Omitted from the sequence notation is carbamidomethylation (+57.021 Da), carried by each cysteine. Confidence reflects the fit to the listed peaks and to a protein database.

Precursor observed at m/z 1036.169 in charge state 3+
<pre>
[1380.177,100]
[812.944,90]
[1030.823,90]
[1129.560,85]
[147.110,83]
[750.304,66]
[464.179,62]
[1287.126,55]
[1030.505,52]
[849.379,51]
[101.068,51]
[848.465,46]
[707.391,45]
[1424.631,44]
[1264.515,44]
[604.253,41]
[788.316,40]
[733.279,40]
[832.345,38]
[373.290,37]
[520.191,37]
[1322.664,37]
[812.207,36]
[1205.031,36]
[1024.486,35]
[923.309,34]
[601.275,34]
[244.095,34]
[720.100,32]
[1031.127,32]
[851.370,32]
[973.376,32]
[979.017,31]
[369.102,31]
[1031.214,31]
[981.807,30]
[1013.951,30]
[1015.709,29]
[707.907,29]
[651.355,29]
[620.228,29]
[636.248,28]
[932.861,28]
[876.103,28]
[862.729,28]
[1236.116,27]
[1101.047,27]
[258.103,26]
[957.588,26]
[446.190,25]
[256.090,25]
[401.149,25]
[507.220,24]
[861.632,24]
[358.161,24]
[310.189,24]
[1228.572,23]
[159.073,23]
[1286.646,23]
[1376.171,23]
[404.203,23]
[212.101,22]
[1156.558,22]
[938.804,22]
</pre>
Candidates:
1. YGQDATNVGDEGGFAPNIQENKEGLELLK, probability 0.90
Molecular formula: C134H208N36O49
Calculated mass: 3105.4891 Da
Share of listed intensity explained: 36%
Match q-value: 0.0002
From protein: phosphopyruvate hydratase (L484_003561, W9RDF9)
Neutral mass: 3105.485 Da
Order not fixed by the main ion series: G2-D4, D10-E11, P16-N17, I18-L28
Matched peaks: y1 at 147.110; y12(2+) at 707.391; y14(2+) at 812.944; y15(2+) at 848.465; y18(2+) at 979.017; y20(2+) at 1101.047; y21(2+) at 1129.560; y23(2+) at 1236.116; y24(2+) at 1286.646; y28(3+) at 981.807; b4 at 464.179; b6 at 636.248; b7 at 750.304; b8 at 849.379; b13 at 1264.515; b7-NH3 at 733.279; b8-NH3 at 832.345; precursor-NH3(3+) at 1030.505

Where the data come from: The sample was obtained from Morus alba. Sample conditions: material: suspension culture cells; extract: total protein, phenol extraction, tryptic digest; time: 72 h. The enzyme used for digestion was trypsin. Peptides were fragmented with CID and the spectra were recorded on 6550 iFunnel Q-TOF LC/MS.